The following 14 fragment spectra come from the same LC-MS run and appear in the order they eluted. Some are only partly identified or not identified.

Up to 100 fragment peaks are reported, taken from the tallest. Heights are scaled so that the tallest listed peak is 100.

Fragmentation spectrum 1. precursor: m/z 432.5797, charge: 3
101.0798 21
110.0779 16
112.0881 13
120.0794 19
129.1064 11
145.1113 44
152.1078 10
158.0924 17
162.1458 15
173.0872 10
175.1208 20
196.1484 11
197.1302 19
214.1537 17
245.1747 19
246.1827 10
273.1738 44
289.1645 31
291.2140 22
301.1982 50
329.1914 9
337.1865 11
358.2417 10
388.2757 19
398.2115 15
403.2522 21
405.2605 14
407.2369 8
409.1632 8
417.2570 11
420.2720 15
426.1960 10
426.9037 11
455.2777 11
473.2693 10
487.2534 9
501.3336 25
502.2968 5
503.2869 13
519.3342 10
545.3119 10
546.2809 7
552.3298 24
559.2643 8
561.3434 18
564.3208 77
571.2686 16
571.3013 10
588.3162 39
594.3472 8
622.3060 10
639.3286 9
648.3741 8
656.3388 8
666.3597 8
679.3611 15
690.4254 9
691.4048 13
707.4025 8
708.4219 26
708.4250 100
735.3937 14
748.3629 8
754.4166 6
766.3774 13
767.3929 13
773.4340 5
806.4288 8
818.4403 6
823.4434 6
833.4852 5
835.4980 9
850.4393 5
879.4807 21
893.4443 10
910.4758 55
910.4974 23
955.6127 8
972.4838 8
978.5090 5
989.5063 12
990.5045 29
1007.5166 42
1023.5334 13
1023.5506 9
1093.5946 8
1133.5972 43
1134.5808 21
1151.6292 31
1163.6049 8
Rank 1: (itraq4)-QLSDFK(itraq4)GGR
Confidence in the match: very high, 99%
Assignments:
708.4250	y_5+
910.4758	y_7+
145.1113	intact tag
588.3162	b_4+
289.1645	y_3+
175.1208	y_1+
120.0794	F immonium
245.1747	a_1+
158.0924	y_1-NH3+
735.3937	b_5+
691.4048	y_5-NH3+
503.2869	y_8-H2O++
112.0881	R-NH3 immonium
455.2777	b_3-H2O+
426.9037	prec-NH3+++
893.4443	y_7-NH3+
1023.5506	y_8+
648.3741	prec++
806.4288	y_6-NH3+
823.4434	y_6+

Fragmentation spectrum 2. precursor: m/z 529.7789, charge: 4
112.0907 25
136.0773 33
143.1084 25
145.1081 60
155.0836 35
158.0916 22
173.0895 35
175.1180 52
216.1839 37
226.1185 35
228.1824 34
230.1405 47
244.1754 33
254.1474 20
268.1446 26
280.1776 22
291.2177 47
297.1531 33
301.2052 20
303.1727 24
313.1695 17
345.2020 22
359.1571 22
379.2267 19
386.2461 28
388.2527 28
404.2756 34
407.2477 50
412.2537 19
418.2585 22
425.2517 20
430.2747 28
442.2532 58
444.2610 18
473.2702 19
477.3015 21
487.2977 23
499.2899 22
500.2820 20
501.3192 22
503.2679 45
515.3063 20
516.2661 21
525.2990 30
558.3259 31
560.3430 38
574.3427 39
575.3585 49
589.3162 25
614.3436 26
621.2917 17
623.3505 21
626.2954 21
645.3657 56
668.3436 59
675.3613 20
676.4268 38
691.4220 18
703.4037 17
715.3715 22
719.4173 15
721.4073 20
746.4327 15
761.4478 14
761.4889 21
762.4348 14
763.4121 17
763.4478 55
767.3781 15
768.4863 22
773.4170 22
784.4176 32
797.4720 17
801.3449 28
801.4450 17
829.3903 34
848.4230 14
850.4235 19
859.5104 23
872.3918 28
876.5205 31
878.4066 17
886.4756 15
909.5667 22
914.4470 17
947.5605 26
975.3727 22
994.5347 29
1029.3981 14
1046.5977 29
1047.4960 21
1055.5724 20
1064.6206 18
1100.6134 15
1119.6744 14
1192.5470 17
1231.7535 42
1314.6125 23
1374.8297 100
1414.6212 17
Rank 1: (itraq4)-VTPGIRPAQYAEDDQRR
Confidence in the match: very high, 99%
Assignments:
145.1081	intact tag
442.2532	y_3-NH3+
175.1180	y_1+
230.1405	y_3++
216.1839	a_1+
829.3903	y_14-NH3++
136.0773	Y immonium
244.1754	b_1+
1046.5977	b_9-H2O+
872.3918	y_7-NH3+
801.3449	y_6-NH3+
614.3436	b_10++
499.2899	b_4+
768.4863	b_6+
158.0916	y_1-NH3+
626.2954	y_10++
1064.6206	b_9+

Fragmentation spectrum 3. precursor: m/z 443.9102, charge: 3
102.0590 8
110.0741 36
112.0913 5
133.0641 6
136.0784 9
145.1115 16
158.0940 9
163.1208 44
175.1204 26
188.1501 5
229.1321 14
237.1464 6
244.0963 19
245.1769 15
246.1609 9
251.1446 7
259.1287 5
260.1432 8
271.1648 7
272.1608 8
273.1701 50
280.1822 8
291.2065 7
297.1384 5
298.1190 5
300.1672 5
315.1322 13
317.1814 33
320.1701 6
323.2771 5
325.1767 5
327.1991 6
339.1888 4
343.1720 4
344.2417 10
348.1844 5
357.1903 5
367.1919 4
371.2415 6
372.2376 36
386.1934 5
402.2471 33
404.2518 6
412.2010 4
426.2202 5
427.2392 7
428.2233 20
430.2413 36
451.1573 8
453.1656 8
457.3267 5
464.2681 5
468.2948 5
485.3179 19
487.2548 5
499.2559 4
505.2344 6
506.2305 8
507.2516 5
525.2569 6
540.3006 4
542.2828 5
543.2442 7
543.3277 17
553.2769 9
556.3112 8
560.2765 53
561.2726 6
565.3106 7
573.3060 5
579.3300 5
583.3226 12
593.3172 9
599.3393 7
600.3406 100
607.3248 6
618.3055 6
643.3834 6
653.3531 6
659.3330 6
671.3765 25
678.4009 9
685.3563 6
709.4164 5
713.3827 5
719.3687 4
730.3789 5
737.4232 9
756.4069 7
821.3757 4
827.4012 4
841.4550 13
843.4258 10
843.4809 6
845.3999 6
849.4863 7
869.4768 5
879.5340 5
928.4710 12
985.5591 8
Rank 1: (itraq4)-QVLDAVDQAAR
Confidence in the match: very high, 99%
Assignments:
600.3406	b_4+
560.2765	y_5+
273.1701	b_1+
372.2376	b_2+
175.1204	y_1+
671.3765	b_5+
428.2233	y_4-NH3+
485.3179	b_3+
245.1769	a_1+
229.1321	y_2-NH3+
583.3226	b_4-NH3+
344.2417	a_2+
158.0940	y_1-NH3+
246.1609	y_2+
427.2392	y_4-H2O+
543.2442	y_5-NH3+
845.3999	y_8+
320.1701	y_9+++
643.3834	a_5+
730.3789	y_7+
457.3267	a_3+
300.1672	y_3-NH3+
468.2948	b_3-NH3+
827.4012	y_8-H2O+

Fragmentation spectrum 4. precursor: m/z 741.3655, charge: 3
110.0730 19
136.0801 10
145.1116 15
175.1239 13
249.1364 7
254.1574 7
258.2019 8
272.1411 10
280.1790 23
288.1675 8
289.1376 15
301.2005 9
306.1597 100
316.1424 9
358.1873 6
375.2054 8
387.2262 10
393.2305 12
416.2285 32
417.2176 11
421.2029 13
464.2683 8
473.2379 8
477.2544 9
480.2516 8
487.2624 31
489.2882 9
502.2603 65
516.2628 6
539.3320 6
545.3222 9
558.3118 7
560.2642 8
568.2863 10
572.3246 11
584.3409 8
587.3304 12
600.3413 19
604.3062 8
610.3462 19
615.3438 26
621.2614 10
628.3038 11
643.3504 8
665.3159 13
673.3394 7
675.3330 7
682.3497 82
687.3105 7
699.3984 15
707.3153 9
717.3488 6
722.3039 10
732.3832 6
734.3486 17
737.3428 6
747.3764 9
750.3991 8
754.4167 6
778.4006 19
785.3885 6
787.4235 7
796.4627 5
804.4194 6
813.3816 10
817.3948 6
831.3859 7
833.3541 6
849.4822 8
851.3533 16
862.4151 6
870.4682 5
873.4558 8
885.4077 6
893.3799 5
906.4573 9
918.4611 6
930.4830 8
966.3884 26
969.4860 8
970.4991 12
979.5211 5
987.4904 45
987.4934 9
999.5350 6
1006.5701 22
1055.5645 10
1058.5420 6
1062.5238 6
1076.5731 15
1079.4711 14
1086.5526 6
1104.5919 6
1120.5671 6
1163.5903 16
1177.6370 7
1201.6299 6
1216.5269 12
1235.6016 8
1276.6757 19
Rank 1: (itraq4)-LEDLYAGVDDPRLAEDMR
Confidence in the match: very high, 99%
Assignments:
306.1597	y_2+
682.3497	internal PRLAED
502.2603	b_3+
615.3438	b_4+
778.4006	b_5+
734.3486	y_6+
289.1376	y_2-NH3+
621.2614	y_5+
987.4934	y_8+
906.4573	b_7+
969.4860	y_8-H2O+
1235.6016	b_10+
687.3105	y_12++
1120.5671	b_9+

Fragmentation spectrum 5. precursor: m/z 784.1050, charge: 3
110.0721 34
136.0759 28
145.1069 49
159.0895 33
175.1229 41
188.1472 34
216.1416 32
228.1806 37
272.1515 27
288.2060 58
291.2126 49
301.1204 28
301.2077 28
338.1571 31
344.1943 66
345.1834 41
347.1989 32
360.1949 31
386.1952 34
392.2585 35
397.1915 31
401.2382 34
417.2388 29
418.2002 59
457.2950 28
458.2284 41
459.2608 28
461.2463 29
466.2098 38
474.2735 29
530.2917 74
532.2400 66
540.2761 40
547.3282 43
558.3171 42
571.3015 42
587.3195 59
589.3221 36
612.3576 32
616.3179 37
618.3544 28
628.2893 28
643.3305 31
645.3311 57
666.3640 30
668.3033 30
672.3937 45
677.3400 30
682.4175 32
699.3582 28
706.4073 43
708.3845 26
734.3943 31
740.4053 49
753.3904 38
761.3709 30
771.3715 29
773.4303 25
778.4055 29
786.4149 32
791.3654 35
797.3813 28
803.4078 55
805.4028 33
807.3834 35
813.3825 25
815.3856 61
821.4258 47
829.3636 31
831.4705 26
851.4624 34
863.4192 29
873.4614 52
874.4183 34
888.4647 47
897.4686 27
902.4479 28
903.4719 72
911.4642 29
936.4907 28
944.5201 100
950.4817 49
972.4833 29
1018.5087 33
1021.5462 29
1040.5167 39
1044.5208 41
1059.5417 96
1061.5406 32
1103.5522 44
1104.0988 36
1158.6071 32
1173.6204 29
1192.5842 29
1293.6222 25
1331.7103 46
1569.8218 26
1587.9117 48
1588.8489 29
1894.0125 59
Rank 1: (itraq4)-AQITGFSGLK(itraq4)DASNAAIELR
Confidence in the match: high, 90%
Assignments:
944.5201	y_9+
1059.5417	y_10+
1894.0125	y_17+
288.2060	y_2+
873.4614	y_8+
145.1069	intact tag
888.4647	b_8-H2O+
1331.7103	y_11+
672.3937	y_6+
188.1472	a_1+
216.1416	b_1+
786.4149	y_14-NH3++
666.3640	y_11++
1588.8489	y_14+
417.2388	y_3+
457.2950	b_3+

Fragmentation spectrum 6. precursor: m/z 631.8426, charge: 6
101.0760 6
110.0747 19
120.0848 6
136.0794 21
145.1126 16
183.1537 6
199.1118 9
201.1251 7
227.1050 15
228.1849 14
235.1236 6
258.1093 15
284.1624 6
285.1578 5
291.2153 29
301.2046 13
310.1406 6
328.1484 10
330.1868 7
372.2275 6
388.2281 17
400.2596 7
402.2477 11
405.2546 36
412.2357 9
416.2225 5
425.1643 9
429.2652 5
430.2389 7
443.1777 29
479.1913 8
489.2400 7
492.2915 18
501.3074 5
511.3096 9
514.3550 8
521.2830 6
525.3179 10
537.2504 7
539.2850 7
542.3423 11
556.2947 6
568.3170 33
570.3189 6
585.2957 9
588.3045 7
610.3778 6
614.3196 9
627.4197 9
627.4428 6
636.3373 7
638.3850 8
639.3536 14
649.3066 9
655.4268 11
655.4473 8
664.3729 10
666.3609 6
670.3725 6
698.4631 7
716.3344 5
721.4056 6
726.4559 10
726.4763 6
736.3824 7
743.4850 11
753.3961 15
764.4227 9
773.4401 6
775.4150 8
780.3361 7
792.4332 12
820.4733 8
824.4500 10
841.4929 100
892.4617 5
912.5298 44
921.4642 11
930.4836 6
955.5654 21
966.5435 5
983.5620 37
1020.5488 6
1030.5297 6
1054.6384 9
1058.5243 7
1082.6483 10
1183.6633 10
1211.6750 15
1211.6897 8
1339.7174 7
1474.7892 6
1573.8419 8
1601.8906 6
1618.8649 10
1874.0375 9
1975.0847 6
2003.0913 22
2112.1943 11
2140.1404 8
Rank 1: (itraq4)-RQILADAAVEQYVK(itraq4)EHPIPETDIQNAYNK(itraq4)
Confidence in the match: very high, 99%
Assignments:
841.4929	b_6+
912.5298	b_7+
983.5620	b_8+
405.2546	y_2+
568.3170	y_3+
291.2153	y_1+
443.1777	internal PETD
2003.0913	b_15+
492.2915	b_8++
388.2281	y_2-NH3+
753.3961	y_5+
639.3536	y_4+
301.2046	b_1+
792.4332	b_13-H2O++
542.3423	b_3+
525.3179	b_3-NH3+
1082.6483	b_9+
328.1484	internal PET
664.3729	internal YVK(itraq4)E
1054.6384	a_9+
1874.0375	b_14+
412.2357	b_2-NH3+
1211.6897	b_10+
514.3550	a_3+
775.4150	y_12++
655.4473	b_4+
2140.1404	b_16+
1339.7174	b_11+
736.3824	y_5-NH3+
726.4763	b_5+
1601.8906	b_13+
670.3725	b_11++
429.2652	b_2+
892.4617	y_14++
966.5435	b_8-NH3+

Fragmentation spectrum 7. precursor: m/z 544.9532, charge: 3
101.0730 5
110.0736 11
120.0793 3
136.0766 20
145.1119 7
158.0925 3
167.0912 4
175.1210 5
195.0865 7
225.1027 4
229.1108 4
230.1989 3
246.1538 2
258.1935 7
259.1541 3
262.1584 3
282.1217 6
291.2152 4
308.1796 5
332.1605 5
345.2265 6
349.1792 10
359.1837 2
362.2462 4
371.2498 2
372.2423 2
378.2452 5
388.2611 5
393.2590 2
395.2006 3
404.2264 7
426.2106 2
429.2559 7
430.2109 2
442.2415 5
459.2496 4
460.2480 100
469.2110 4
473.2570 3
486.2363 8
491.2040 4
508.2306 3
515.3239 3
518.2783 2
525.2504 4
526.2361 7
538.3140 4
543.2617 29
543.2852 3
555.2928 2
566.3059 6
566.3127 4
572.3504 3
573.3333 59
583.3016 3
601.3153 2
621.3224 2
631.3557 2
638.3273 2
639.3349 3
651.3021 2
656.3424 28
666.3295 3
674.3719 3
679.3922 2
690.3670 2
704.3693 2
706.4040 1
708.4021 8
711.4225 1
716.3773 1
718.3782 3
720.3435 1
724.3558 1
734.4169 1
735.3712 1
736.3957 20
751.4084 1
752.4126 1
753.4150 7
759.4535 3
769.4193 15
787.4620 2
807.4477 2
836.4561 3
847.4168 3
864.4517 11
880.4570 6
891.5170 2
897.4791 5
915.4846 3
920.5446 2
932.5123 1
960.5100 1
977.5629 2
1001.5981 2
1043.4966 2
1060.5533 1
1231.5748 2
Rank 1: (itraq4)-LSDLYQLLGHSSR
Confidence in the match: high, 90%
Assignments:
460.2480	b_3+
573.3333	b_4+
543.2617	y_5+
656.3424	y_6+
136.0766	Y immonium
736.3957	b_5+
769.4193	y_7+
110.0736	H immonium
864.4517	b_6+
349.1792	y_3+
486.2363	y_4+
708.4021	a_5+
195.0865	internal GH
526.2361	y_5-NH3+
258.1935	b_1+
880.4570	y_8-NH3+
345.2265	b_2+
332.1605	y_3-NH3+
175.1210	y_1+
897.4791	y_8+
442.2415	b_3-H2O+
167.0912	internal GH-CO
525.2504	y_5-H2O+
469.2110	y_4-NH3+
395.2006	internal LGHS
230.1989	a_1+
836.4561	a_6+
158.0925	y_1-NH3+
718.3782	b_5-H2O+
847.4168	b_6-NH3+
638.3273	y_6-H2O+
960.5100	b_7-NH3+
1060.5533	y_9+
752.4126	y_7-NH3+
751.4084	y_7-H2O+

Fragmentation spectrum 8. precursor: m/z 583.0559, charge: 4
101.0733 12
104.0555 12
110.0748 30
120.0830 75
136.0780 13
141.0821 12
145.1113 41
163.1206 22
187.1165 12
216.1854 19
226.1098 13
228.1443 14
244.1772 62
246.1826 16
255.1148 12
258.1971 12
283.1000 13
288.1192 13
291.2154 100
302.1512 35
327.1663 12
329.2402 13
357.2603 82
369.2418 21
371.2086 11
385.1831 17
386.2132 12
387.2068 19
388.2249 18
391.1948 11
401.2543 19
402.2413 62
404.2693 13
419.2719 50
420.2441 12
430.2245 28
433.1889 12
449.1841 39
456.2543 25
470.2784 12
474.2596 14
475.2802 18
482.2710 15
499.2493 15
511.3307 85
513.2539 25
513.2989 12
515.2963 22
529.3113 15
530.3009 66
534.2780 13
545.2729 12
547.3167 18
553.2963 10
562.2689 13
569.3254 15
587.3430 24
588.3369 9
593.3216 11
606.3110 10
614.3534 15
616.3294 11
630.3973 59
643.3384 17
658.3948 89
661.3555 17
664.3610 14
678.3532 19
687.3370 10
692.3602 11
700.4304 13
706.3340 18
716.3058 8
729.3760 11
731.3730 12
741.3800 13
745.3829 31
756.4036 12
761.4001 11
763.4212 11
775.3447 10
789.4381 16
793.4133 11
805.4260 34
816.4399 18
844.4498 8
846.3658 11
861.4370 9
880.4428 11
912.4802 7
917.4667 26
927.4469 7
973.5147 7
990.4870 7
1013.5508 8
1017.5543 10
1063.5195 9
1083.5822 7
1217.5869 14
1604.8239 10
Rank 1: (itraq4)-VIPGFMIQGGGFTADM(ox)QQK(itraq4)
Confidence in the match: moderate, 80%
Also possible: (itraq4)-VIPGFM(ox)IQGGGFTADMQQK(itraq4) - very low, 10%
The fragments leave the site open.
Assignments, assuming the first:
291.2154	y_1+
658.3948	b_5+
511.3307	b_4+
357.2603	b_2+
120.0830	F immonium
530.3009	y_3-NH3+
244.1772	b_1+
402.2413	y_2-NH3+
419.2719	y_2+
302.1512	internal PGF
216.1854	a_1+
789.4381	b_6+
288.1192	internal TAD
104.0555	M immonium
433.1889	internal PGFM
880.4428	y_6+
1013.5508	b_8-NH3+

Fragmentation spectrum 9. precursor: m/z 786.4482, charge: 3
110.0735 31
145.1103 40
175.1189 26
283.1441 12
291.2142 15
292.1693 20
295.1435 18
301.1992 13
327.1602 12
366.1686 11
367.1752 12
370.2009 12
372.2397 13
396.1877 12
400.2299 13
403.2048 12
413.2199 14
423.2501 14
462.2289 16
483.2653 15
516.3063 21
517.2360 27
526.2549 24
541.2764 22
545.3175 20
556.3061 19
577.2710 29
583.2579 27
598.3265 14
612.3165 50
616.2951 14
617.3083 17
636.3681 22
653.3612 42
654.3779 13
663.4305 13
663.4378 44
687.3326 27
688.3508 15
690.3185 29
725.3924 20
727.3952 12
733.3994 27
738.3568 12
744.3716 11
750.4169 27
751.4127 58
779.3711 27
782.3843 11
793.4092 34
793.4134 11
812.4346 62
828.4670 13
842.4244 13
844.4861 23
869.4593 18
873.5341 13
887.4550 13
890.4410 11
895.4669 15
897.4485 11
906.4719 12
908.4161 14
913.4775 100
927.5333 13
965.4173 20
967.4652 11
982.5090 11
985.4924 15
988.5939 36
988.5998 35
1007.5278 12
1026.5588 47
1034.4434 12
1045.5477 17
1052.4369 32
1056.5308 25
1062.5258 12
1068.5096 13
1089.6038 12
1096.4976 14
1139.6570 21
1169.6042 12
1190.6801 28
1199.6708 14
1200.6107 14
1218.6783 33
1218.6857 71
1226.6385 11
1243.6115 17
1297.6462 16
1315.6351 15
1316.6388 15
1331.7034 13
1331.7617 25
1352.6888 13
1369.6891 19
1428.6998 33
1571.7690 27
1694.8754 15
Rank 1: (itraq4)-FVK(itraq4)PLDTELLTSLAQTHR
Confidence in the match: very high, 99%
Assignments:
913.4775	y_8+
1218.6857	b_8+
812.4346	y_7+
612.3165	y_5+
1026.5588	y_9+
663.4378	b_3+
988.5998	b_6+
110.0735	H immonium
175.1189	y_1+
1331.7617	b_9+
541.2764	y_4+
1139.6570	y_10+
725.3924	y_6+
545.3175	b_7++
295.1435	y_2-NH3+
895.4669	y_8-H2O+
1694.8754	y_15+
413.2199	y_3+
873.5341	b_13++
372.2397	b_4-NH3++
1352.6888	y_12-NH3+

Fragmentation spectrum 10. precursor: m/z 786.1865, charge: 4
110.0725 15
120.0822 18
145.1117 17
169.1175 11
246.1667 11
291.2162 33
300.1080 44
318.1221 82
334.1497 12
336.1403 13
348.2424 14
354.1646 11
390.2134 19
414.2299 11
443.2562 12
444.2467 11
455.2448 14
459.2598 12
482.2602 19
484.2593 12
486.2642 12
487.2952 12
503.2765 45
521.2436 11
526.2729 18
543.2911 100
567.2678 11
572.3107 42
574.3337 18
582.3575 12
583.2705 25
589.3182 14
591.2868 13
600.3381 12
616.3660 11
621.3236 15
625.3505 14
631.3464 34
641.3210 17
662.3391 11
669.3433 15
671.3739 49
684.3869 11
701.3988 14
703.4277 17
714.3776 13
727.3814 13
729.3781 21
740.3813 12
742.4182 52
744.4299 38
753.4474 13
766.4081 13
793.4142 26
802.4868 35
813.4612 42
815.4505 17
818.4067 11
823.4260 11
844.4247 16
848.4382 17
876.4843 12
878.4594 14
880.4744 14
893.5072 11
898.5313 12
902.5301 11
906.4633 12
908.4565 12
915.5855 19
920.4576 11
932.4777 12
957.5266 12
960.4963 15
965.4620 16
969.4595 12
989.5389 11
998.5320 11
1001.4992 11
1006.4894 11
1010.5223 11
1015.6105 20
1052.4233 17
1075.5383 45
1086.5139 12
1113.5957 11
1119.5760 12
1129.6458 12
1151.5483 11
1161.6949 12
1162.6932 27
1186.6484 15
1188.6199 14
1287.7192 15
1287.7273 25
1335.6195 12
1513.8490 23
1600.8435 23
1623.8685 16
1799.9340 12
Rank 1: (itraq4)-ASSIAGLMITTEAM(ox)VTELPK(itraq4)K(itraq4)DDK(itraq4)
Confidence in the match: low, 55%
Also possible: (itraq4)-ASSIAGLM(ox)ITTEAMVTELPK(itraq4)K(itraq4)DDK(itraq4) - very low, 35%
The fragments leave the site open.
Assignments, assuming the first:
744.4299	b_7+
631.3464	b_6+
291.2162	y_1+
1162.6932	y_6+
390.2134	b_3+
574.3337	b_5+
880.4744	y_20+++
753.4474	y_9++
876.4843	y_11++

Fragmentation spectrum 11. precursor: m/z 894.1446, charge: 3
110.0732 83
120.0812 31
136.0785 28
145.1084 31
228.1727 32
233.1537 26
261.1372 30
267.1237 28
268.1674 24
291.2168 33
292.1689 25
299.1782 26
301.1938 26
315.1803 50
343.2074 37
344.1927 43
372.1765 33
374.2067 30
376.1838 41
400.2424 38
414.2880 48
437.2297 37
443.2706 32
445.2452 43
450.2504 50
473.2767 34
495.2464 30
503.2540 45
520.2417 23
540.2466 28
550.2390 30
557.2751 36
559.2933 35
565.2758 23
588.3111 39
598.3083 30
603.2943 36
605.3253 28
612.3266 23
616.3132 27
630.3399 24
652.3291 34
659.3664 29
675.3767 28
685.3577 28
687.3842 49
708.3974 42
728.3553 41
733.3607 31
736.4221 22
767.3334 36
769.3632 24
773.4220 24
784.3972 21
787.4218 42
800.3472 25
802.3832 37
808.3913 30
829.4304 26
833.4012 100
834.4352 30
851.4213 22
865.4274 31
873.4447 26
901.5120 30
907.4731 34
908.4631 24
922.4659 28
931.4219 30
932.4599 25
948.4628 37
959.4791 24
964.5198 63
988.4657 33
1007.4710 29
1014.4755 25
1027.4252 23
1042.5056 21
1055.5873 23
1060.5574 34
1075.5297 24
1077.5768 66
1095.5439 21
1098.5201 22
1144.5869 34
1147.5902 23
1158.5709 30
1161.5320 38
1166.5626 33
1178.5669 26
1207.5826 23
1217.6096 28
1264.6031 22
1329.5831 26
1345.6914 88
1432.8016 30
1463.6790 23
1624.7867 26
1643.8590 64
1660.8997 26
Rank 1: (itraq4)-TAGVDVVPEVHK(itraq4)VLDHMAAFTR
Confidence in the match: low, 60%
Assignments:
833.4012	y_7+
110.0732	H immonium
687.3842	b_6+
588.3111	b_5+
473.2767	b_4+
120.0812	F immonium
145.1084	intact tag
931.4219	y_8-NH3+
1432.8016	y_11+
299.1782	b_2-H2O+

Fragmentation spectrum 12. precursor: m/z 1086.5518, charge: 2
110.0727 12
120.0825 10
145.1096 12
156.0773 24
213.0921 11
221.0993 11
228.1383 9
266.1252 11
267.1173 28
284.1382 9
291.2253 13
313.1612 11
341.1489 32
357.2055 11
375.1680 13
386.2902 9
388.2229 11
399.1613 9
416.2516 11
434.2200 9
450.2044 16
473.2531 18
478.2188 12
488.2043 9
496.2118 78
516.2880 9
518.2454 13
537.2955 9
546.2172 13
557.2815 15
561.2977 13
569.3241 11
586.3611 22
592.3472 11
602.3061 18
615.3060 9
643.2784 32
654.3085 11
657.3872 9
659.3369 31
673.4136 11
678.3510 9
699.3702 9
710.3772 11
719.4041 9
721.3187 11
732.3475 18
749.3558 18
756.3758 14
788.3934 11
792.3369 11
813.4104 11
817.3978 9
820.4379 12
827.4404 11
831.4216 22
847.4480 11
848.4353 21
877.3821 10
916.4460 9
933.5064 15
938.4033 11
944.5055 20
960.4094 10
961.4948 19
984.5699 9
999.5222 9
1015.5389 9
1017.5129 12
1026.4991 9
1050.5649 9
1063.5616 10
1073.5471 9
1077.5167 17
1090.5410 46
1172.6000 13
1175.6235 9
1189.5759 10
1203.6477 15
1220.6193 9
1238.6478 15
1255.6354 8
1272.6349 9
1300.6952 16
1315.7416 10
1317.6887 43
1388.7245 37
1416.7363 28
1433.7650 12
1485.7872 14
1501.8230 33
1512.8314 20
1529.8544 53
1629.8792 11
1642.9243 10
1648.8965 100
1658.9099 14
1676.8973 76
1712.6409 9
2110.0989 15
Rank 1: (itraq4)-RGDFEVLELNVLFPDQH
Confidence in the match: very high, 99%
Assignments:
496.2118	y_4+
1676.8973	b_13+
1529.8544	b_12+
1317.6887	b_10+
643.2784	y_5+
659.3369	b_10++
1416.7363	b_11+
156.0773	y_1+
831.4216	b_6-NH3+
848.4353	b_6+
944.5055	b_7-NH3+
1512.8314	b_12-NH3+
473.2531	b_3+
732.3475	b_5-NH3+
749.3558	b_5+
602.3061	b_4-H2O+
1203.6477	b_9+
756.3758	y_6+
1658.9099	b_13-H2O+
110.0727	H immonium
145.1096	intact tag
820.4379	a_6+
266.1252	y_2-H2O+
120.0825	F immonium
284.1382	y_2+
399.1613	y_3+
1073.5471	b_8-NH3+

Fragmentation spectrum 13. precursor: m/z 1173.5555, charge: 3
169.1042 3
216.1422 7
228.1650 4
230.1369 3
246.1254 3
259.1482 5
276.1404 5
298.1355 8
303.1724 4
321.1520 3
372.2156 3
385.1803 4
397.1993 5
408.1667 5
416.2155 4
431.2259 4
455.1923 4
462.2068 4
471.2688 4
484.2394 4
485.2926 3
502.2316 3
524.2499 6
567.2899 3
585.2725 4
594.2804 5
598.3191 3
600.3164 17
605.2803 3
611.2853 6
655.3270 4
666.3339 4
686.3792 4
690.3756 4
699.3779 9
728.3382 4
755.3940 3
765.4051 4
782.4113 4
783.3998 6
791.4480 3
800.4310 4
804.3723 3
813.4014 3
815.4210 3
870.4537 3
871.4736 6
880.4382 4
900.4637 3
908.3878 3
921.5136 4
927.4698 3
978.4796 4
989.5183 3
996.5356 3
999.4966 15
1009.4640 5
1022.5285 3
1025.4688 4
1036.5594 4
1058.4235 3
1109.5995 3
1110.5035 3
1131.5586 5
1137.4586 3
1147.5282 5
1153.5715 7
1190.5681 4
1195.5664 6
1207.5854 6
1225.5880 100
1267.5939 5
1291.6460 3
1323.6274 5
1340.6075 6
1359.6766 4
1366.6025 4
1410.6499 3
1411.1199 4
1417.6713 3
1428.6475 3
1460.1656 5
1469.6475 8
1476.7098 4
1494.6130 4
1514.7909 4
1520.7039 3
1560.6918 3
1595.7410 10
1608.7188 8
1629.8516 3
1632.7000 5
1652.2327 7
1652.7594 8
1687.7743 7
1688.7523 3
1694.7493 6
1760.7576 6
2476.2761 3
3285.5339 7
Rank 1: (itraq4)-ASPAEVTQVIRDMSEQYEDPEQFISWYR
Confidence in the match: high, 90%
Assignments:
1225.5880	y_9+
600.3164	b_5+
999.4966	y_7+
699.3779	b_6+
1608.7188	y_26++
1469.6475	y_11+
298.1355	internal PAE
1652.2327	y_27++
216.1422	b_1+
3285.5339	y_27-H2O+
611.2853	y_4+
1207.5854	y_9-H2O+
524.2499	y_3+
1760.7576	y_13+
1340.6075	y_10+
1632.7000	y_12+
1460.1656	y_23++
1147.5282	b_19++
471.2688	b_4+
800.4310	b_7+
782.4113	b_7-H2O+
303.1724	b_2+
1410.6499	y_22++
815.4210	b_14++
1629.8516	b_14+
321.1520	y_2-NH3+

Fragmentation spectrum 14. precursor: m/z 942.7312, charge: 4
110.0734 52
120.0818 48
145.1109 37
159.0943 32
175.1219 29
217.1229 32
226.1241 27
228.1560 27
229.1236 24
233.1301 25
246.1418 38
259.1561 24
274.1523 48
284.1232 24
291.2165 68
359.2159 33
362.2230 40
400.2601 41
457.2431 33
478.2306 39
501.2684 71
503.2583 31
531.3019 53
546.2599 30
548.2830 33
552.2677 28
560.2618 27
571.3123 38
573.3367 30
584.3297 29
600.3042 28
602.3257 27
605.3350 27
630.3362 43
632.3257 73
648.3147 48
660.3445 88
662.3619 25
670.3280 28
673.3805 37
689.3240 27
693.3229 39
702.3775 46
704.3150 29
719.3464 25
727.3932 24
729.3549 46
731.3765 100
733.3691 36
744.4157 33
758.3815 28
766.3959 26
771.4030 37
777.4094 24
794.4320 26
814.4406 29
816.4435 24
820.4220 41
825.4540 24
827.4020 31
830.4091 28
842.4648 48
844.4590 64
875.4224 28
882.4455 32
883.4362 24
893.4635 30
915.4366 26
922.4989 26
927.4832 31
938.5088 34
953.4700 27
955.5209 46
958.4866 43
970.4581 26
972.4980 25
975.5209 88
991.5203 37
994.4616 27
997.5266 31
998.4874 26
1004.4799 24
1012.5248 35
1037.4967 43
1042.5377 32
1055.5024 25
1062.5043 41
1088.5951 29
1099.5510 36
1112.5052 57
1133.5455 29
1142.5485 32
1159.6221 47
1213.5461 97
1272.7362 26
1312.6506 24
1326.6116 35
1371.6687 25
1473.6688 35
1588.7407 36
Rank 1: (itraq4)-LAAMEAIWNTDYNTVSASWNLIAIPSRSEQK(itraq4)
Confidence in the match: high, 90%
Assignments:
731.3765	b_6+
660.3445	b_5+
975.5209	y_7+
291.2165	y_1+
844.4590	b_7+
531.3019	b_4+
1159.6221	y_9+
958.4866	y_7-NH3+
400.2601	b_3+
571.3123	y_9-H2O++
1012.5248	b_8-H2O+
1088.5951	y_8+
922.4989	y_15++
1272.7362	y_10+
1312.6506	y_22++

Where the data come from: The biological material was derived from Acidithiobacillus ferrooxidans ATCC 53993. Conditions of this sample: strain: ATCC 53993; material: cells; itraq mix: control (114), adapted to 100 mM CdSO4 (115), 60 min shock in 75 mM CdSO4 (116). Peptides were produced with trypsin as the protease. Mass spectrometer: TripleTOF 5600.